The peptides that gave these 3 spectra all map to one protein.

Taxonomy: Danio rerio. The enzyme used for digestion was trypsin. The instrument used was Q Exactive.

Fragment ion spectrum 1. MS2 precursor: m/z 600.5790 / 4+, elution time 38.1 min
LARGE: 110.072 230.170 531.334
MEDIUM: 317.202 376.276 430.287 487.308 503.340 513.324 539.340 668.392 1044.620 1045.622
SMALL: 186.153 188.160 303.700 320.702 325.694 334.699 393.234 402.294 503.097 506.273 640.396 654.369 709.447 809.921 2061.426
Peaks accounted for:
376.276,y1 +K[TMT6plex]
539.340,y2 +Y
654.369,y3 +D
809.921,y9++
317.202,b1 +[TMT6plex]-S
430.287,b2 +L
531.334,b3 +T
668.392,b4 +H
334.699,b4++
506.273,b7++ +LDD
513.324,b3-H2O
325.694,b4-H2O++
402.294,a2
503.340,a3
640.396,a4
110.072,H immonium
230.170,whole tag
Ranked matches:
1. [TMT6plex]-SLTHLDDTEFK[TMT6plex]DYK[TMT6plex] 0.99

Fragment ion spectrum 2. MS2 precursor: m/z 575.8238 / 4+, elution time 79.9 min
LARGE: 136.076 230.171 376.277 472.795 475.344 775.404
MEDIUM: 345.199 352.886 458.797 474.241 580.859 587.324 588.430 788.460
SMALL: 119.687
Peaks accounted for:
376.277,y1 +K[TMT6plex]
475.344,y2 +V
588.430,y3 +L
345.199,b1 +[TMT6plex]-D
474.241,b2 +E
587.324,b3 +L
472.795,b4++ +K[TMT6plex]
775.404,b9++
136.076,Y immonium
230.171,whole tag
Ranked matches:
1. [TMT6plex]-DELK[TMT6plex]PFMDDYLVK[TMT6plex] 0.99

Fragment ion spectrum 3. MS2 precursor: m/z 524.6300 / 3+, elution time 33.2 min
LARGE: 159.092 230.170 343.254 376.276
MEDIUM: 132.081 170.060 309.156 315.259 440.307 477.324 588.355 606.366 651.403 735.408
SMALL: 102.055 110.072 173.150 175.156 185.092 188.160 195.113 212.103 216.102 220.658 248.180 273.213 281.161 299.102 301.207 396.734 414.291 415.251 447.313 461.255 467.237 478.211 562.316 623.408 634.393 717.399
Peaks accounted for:
376.276,y1 +K[TMT6plex]
477.324,y2 +T
606.366,y3 +E
735.408,y4 +E
343.254,b1 +[TMT6plex]-I
440.307,b2 +P
651.403,b4 +PN
588.355,y3-H2O
717.399,y4-H2O
315.259,a1
623.408,a4
195.113,PP internal
212.103,PN internal
309.156,PPN internal
102.055,E immonium
159.092,W immonium
230.170,whole tag
Ranked matches:
1. [TMT6plex]-IPPNWEETK[TMT6plex] 0.99

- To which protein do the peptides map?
  Apolipoprotein A-Ib (apoa1b, A0A0R4IKF0).

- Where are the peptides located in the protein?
  SLTHLDDTEFKDYK (50-63), DELKPFMDDYLVK (133-145), IPPNWEETK (168-176).

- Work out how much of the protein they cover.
  36 of 257 residues, which is 14%.